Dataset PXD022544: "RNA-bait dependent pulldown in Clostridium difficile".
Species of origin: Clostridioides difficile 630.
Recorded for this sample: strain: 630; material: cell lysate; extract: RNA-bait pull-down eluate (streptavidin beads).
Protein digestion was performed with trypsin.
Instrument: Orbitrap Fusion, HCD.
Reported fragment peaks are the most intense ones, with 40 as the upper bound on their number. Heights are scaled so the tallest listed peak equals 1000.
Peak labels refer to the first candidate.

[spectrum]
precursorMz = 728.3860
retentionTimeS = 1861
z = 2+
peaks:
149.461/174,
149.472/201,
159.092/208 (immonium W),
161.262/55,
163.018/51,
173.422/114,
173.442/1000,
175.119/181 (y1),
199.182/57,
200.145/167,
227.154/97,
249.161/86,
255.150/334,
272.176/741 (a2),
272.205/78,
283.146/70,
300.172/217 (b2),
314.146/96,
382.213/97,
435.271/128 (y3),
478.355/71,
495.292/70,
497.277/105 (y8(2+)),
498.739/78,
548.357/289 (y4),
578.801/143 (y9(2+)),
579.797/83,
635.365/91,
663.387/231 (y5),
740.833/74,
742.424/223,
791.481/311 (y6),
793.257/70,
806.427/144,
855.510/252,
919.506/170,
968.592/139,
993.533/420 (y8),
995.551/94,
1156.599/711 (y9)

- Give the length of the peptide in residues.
  Number of residues: 11.

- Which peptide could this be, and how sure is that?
  * WLYSDKDIFIR: secure, 99%

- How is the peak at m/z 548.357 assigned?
  The m/z 548.357 peak is y4, meaning the last 4 residues (IFIR), charge 1+.